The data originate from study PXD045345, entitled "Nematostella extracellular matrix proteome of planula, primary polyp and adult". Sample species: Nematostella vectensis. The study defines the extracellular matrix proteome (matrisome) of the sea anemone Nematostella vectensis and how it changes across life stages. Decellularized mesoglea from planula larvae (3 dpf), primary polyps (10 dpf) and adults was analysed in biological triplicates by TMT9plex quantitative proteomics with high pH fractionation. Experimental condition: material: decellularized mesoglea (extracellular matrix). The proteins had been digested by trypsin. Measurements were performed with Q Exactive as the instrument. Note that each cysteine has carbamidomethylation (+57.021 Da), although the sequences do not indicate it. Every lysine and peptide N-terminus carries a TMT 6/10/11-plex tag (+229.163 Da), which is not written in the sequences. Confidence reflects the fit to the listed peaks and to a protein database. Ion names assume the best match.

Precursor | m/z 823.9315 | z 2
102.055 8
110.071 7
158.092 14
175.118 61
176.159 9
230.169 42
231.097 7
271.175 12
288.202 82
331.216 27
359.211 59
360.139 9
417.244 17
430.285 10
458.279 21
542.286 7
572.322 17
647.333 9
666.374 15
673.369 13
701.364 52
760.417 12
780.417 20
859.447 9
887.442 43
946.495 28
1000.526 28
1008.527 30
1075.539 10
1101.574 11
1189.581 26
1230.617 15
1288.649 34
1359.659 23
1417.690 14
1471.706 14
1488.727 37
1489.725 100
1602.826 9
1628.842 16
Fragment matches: 102.055 (imm E); 158.092 (y1-NH3); 175.118 (y1); 230.169 (tag ion); 231.097 (TE internal); 271.175 (y2-NH3); 288.202 (y2); 331.216 (a1); 359.211 (b1); 360.139 (TEE internal); 417.244 (y3); 430.285 (a2); 458.279 (b2); 572.322 (b3); 647.333 (y5); 673.369 (a4); 701.364 (b4); 760.417 (y6); 859.447 (a5); 887.442 (b5); 946.495 (y7); 1000.526 (b6); 1075.539 (y8); 1101.574 (b7); 1189.581 (y9); 1230.617 (b8); 1288.649 (y10); 1359.659 (b9)
Peptide: EVNEWLTEEIR 99%
Mods: only the fixed ones
Calculated monoisotopic mass: 1645.8514 Da
Share of listed intensity explained: 72%
Backbone bonds with an ion: 10 of 10
Protein match: Fe2OG dioxygenase domain-containing protein (NEMVEDRAFT_v1g234891, A7S477)
Taxon: Nematostella vectensis